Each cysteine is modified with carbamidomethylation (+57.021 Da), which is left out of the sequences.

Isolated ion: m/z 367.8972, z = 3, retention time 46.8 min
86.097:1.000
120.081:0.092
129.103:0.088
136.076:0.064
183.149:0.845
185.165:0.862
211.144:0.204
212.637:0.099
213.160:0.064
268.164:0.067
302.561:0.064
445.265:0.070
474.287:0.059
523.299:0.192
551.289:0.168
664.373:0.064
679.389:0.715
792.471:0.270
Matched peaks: 523.299 (y4); 679.389 (y6); 792.471 (y7); 445.265 (y8^2+); 213.160 (b2); 129.103 (y1-H2O); 185.165 (a2); 183.149 (int. IP-CO); 211.144 (int. IP); 268.164 (int. PLG); 86.097 (L/I immonium); 136.076 (Y immonium)
Suggested sequence: VIPLGVYGRK
Estimated confidence: 0.90
Alternative assignments: none
Modified residues: none; Chemical formula: C52H88N14O12; Theoretical neutral mass: 1100.6706 Da; Precursor error: -0.8 ppm; Share of listed intensity explained: 89%; Bond coverage: 4 of 9; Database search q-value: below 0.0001

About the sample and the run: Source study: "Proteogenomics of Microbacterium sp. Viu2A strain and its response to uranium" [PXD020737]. The material is from Microbacterium sp. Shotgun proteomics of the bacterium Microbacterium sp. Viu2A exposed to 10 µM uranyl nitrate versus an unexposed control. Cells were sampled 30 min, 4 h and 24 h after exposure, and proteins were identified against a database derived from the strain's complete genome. Conditions of this sample: strain: Viu2A. The protein sample was treated with trypsin for digestion. MS/MS acquired on Q Exactive HF.